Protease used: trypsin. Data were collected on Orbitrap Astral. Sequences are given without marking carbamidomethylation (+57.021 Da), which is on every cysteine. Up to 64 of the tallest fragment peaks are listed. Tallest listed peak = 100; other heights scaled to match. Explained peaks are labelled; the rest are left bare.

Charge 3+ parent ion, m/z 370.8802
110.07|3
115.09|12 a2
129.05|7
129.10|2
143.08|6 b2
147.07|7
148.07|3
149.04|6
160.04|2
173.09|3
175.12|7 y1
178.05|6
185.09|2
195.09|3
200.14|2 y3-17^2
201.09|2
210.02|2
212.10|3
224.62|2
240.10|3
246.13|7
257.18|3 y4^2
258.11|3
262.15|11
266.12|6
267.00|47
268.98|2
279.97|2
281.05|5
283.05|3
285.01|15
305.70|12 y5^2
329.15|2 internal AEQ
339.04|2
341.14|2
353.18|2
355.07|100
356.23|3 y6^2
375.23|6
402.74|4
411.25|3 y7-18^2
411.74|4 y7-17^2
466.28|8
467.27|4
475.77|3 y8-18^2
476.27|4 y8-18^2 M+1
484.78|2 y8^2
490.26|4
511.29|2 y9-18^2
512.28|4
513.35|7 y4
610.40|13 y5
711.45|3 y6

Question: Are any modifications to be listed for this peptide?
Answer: None to report.

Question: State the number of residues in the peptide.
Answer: It has 10 residues.

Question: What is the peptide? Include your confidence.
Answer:
* AAEQTPPIKR (high)